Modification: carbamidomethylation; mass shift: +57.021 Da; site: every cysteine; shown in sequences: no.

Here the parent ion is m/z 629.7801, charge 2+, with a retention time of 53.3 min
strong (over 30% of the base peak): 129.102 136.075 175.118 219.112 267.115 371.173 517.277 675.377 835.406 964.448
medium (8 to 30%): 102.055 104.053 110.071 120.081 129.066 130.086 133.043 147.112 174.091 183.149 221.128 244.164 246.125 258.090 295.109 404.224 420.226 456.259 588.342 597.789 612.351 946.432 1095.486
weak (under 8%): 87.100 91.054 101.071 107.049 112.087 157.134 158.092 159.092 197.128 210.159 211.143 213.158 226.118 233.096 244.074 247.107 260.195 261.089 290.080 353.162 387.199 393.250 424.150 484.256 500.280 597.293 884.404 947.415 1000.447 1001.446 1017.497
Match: YMECSALTQR (99%)
PTMs: only the fixed ones
Formula: C51H83N15O18S2
Theoretical neutral mass: 1257.5482 Da
Error: -2.0 ppm
Explained intensity: 51%
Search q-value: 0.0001
Protein's organism: Mytilus edulis
Observed mass: 1257.546 Da
Residues the ladder does not order: A6-L7, T8-Q9
Peak identities: imm. Q at 101.071, imm. E at 102.055, imm. M at 104.053, imm. R-NH3 at 112.087, imm. C(cam) at 133.043, imm. Y at 136.075, y1-NH3 at 158.092, y1 at 175.118, ME-CO internal at 233.096, ME internal at 261.089, a2 at 267.115, EC internal at 290.080, b2 at 295.109, y3-NH3 at 387.199, y3 at 404.224, b3 at 424.150, y4-NH3 at 500.280, y5 at 588.342, y6 at 675.377, y7 at 835.406, y8-H2O at 946.432, y8-NH3 at 947.415, y8 at 964.448, y9 at 1095.486

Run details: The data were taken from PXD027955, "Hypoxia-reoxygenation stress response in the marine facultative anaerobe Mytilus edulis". The biological material was derived from Mytilus edulis. Sample conditions: material: digestive gland mitochondria; extract: phosphoprotein enrichment; treatment: hypoxia-reoxygenation (10 min anoxia, 15 min reoxygenation). The enzyme used for digestion was trypsin. The experiment used Q Exactive as its mass spectrometer.